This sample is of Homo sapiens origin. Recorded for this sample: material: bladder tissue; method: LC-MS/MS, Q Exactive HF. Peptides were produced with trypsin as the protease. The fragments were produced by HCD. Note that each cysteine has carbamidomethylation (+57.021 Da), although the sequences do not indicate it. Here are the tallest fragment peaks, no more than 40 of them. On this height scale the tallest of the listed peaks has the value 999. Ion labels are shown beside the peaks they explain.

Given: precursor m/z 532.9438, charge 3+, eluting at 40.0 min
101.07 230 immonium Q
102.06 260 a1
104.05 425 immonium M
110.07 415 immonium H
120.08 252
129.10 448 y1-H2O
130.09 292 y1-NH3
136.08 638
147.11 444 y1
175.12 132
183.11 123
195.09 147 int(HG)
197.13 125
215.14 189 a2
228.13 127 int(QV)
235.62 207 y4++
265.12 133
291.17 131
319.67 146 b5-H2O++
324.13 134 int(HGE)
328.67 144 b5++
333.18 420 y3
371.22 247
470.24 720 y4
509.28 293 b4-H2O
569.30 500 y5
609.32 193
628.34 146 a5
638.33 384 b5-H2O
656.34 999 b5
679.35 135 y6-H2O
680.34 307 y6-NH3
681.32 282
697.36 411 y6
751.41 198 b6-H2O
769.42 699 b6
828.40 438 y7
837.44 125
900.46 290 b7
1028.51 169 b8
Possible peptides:
- ELRQELMQVHGEK	99%
Modified residues: none; Elemental formula: C67H113N21O22S; Calculated monoisotopic mass: 1595.8090 Da; Matched intensity: 80%; Backbone bonds with an ion: 7 of 12; Organism: Homo sapiens